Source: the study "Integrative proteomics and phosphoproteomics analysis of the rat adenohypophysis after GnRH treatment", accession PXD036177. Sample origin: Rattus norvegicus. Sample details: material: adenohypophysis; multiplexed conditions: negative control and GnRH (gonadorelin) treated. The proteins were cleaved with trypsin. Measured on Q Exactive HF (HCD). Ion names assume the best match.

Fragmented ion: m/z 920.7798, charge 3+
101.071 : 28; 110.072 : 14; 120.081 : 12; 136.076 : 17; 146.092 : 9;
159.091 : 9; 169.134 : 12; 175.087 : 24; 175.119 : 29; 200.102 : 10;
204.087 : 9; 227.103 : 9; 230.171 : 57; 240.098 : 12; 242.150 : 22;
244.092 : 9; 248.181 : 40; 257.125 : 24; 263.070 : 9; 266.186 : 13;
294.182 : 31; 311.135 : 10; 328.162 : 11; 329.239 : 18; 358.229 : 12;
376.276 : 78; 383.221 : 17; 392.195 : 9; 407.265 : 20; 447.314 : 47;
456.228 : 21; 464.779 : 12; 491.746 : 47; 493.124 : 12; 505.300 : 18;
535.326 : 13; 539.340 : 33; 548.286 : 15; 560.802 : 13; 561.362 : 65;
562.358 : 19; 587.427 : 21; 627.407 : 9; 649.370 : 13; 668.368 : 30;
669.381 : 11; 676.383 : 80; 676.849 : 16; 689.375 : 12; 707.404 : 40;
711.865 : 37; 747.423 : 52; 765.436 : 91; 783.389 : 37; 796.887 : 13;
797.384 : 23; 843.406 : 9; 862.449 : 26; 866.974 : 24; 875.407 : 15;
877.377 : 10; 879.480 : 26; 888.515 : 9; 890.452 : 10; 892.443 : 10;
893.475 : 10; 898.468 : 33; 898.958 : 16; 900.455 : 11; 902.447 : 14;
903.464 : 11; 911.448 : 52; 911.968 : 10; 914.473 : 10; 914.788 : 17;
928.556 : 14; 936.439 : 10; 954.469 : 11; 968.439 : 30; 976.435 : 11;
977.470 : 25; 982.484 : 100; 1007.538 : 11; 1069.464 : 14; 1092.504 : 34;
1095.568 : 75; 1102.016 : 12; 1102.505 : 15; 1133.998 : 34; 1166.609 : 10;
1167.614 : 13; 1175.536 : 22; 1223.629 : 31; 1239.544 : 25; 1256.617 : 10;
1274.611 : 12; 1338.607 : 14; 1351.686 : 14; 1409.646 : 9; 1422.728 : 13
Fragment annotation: 376.28 -> y(1); 447.31 -> y(2); 561.36 -> y(3); 676.38 -> y(4); 747.42 -> y(5); 862.45 -> y(6); 977.47 -> y(7); 1092.50 -> y(8); 1239.54 -> y(9); 1338.61 -> y(10); 1409.65 -> y(11); 358.23 -> b(1); 505.30 -> b(2); 668.37 -> b(3); 783.39 -> b(4); 911.45 -> b(5); 982.48 -> b(6); 1095.57 -> b(7); 1223.63 -> b(8); 1351.69 -> b(9); 1422.73 -> b(10); 1175.54 -> y(9)-CH4SO; 1274.61 -> y(10)-CH4SO; 328.16 -> QQA internal; 493.12 -> M(ox)DDD internal; 101.07 -> imm. Q; 120.08 -> imm. F; 136.08 -> imm. Y; 230.17 -> intact tag
Ranked matches:
1. (tmt)-QFYDQALQQAVM(ox)DDDAN(deam)NAK(tmt) - fairly confident
Mods: a TMT 6/10/11-plex tag on the N-terminus, oxidation on M12, deamidation on N17 and a TMT 6/10/11-plex tag on K20; Chemical formula: C112[13C]8H184N28[15N]2O42S; Monoisotopic mass: 2759.3114 Da; Share of listed intensity explained: 44%; Cleavages seen: 19 of 19; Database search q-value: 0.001; Stretches of unproven order: none